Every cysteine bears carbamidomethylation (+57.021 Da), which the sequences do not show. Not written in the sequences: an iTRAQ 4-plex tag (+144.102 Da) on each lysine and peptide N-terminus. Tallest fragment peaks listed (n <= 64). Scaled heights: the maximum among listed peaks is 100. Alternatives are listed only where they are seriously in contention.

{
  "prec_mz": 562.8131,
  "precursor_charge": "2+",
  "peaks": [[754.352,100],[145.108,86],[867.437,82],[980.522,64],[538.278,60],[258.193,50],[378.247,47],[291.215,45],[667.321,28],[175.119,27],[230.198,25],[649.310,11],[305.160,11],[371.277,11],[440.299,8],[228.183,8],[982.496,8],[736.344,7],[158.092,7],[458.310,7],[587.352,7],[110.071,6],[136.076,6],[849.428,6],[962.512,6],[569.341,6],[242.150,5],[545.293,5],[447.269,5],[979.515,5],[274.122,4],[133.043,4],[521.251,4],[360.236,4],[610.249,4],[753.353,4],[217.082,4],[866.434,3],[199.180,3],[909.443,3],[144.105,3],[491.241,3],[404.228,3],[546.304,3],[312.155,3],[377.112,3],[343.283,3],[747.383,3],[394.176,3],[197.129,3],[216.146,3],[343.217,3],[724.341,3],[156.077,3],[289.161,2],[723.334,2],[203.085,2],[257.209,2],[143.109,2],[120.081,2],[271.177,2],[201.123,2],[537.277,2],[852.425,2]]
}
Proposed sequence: IISECSK (very high, 98%)
Monoisotopic mass: 1123.6151 Da | Intensity explained: 72% | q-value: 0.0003 | Order not fixed by the main ion series: none
Identified fragments: 291.22 (y1), 378.25 (y2), 538.28 (y3), 667.32 (y4), 754.35 (y5), 867.44 (y6), 258.19 (b1), 371.28 (b2), 458.31 (b3), 587.35 (b4), 747.38 (b5), 360.24 (y2-H2O), 521.25 (y3-NH3), 649.31 (y4-H2O), 736.34 (y5-H2O), 849.43 (y6-H2O), 440.30 (b3-H2O), 569.34 (b4-H2O), 230.20 (a1), 343.28 (a2), 201.12 (IS internal), 217.08 (SE internal), 377.11 (SEC internal), 133.04 (immonium C(cam)), 145.11 (cleaved tag)

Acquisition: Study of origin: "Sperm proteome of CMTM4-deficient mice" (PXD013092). Taxon: Mus musculus. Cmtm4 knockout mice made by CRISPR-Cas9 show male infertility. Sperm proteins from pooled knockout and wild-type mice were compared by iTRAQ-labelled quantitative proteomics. Experimental condition: material: sperm; itraq mix: Cmtm4 knockout and wild type. The protease used was trypsin. Instrument of acquisition: Q Exactive.